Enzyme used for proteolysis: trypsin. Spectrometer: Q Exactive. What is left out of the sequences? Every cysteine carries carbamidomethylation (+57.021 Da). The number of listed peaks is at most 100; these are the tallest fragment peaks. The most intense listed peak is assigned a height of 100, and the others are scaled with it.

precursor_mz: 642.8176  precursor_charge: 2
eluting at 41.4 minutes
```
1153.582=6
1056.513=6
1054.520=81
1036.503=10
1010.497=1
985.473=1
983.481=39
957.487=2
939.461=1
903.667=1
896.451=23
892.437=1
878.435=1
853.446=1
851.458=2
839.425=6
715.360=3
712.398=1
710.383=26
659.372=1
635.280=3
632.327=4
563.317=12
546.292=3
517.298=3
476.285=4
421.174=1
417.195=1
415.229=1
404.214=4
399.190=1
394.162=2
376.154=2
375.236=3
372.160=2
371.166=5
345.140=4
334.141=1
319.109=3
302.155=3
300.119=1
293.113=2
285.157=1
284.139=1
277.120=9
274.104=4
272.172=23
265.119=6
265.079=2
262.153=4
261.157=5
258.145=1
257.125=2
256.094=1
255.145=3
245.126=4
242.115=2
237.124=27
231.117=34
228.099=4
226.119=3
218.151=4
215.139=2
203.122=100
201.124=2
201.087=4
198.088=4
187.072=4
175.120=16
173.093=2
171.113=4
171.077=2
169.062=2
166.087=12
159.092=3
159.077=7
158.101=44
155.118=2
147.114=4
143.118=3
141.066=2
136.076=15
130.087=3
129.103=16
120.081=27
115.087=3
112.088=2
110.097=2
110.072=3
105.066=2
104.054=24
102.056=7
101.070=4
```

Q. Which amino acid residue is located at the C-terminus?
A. Arginine, i.e. R.

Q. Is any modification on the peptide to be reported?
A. Modifications to report: none.

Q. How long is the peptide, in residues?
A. A total of 12 residues.

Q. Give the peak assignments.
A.
175.120 y1
262.153 y2
375.236 y3
476.285 y4
563.317 y5
710.383 y6
839.425 y7
896.451 y8
983.481 y9
1054.520 y10
1153.582 y11
231.117 b2
302.155 b3
245.126 y2-NH3
546.292 y5-NH3
878.435 y8-H2O
1036.503 y10-H2O
203.122 a2
141.066 int AS-H2O
143.118 int VA-CO
159.077 int AS
169.062 int GE-H2O
171.113 int VA
187.072 int GE
201.124 int IS
215.139 int TI
256.094 int SGE-H2O
258.145 int VAS
274.104 int SGE
277.120 int EF
334.141 int GEF
345.140 int ASGE
421.174 int SGEF
102.056 Imm-E
104.054 Imm-M
112.088 Imm-R-NH3
120.081 Imm-F

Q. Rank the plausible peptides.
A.
1. MVASGEFSTISR (prob. 99%)

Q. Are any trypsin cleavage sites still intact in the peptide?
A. No missed sites.

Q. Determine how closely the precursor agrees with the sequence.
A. Calculated m/z: 642.8163; error: +2.1 ppm.

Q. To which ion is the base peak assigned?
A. That's a2 at m/z 203.122, in other words the first 2 residues (MV), charge 1+, minus CO.

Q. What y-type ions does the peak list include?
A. y1, y2, y3, y4, y5, y6, y7, y8, y9, y10 and y11.